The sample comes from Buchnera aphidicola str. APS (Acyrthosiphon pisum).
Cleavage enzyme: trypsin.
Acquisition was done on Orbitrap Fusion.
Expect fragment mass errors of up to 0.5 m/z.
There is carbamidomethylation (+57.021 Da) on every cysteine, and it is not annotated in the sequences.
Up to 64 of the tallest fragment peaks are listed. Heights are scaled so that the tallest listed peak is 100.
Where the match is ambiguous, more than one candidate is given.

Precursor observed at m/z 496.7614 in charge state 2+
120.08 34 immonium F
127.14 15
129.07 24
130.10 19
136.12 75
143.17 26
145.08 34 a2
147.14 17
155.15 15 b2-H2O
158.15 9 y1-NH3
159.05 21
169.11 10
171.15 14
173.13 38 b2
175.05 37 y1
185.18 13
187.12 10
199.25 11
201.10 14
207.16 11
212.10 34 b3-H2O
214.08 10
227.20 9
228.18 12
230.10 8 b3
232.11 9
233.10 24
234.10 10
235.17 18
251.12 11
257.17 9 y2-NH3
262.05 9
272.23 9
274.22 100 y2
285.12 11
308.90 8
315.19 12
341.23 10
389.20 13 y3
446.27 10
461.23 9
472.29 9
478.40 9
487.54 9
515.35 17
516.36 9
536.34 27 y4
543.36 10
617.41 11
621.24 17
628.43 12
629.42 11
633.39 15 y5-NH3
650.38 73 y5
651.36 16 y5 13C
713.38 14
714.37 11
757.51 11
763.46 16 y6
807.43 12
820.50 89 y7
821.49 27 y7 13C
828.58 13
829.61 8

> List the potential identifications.
ATGLNFDVR [very strong]

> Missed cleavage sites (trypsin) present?
No site was missed.

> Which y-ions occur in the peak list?
y1, y2, y3, y4, y5, y6 and y7.